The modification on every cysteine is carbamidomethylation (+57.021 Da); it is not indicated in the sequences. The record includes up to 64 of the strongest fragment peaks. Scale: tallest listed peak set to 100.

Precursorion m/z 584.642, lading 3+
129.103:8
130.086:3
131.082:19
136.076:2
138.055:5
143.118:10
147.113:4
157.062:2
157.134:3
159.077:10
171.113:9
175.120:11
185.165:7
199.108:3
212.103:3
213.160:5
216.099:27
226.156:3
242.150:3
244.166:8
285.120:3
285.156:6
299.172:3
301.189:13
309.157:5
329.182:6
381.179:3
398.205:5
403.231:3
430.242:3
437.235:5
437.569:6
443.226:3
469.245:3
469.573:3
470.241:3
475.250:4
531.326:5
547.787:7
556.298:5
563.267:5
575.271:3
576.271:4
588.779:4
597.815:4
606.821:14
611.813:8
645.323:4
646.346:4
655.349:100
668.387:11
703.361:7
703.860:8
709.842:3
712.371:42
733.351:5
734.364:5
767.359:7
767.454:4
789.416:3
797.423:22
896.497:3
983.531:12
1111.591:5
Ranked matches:
1. SAGLNPTQSEVHKVER: 0.99
Elemental formula: C73H122N24O26; Monoisotopic mass: 1750.8962 Da; Intensity explained: 72%; Cleavages seen: 13 of 15; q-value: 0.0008; Precursor neutral mass: 1750.904 Da; Order taken from the database: S1-A2, V14-E15
Ion assignments:
* 175.120 = y1+ +R
* 403.231 = y3+ +VE
* 531.326 = y4+ +K
* 668.387 = y5+ +H
* 767.454 = y6+ +V
* 896.497 = y7+ +E
* 983.531 = y8+ +S
* 1111.591 = y9+ +Q
* 556.298 = y9++
* 606.821 = y10++ +T
* 655.349 = y11++ +P
* 712.371 = y12++ +N
* 797.423 = y14++ +GL
* 159.077 = b2+ +SA
* 216.099 = b3+ +G
* 329.182 = b4+ +L
* 443.226 = b5+ +N
* 547.787 = y9-NH3++
* 597.815 = y10-H2O++
* 646.346 = y11-H2O++
* 703.361 = y12-H2O++
* 703.860 = y12-NH3++
* 131.082 = a2+
* 301.189 = a4+
* 143.118 = internal GL-CO
* 171.113 = internal GL
* 199.108 = internal PT
* 212.103 = internal NP
* 242.150 = internal AGL
* 285.156 = internal GLN

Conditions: Enzymatic digestion was performed using trypsin. Fragmentation by HCD; spectra measured on Q Exactive.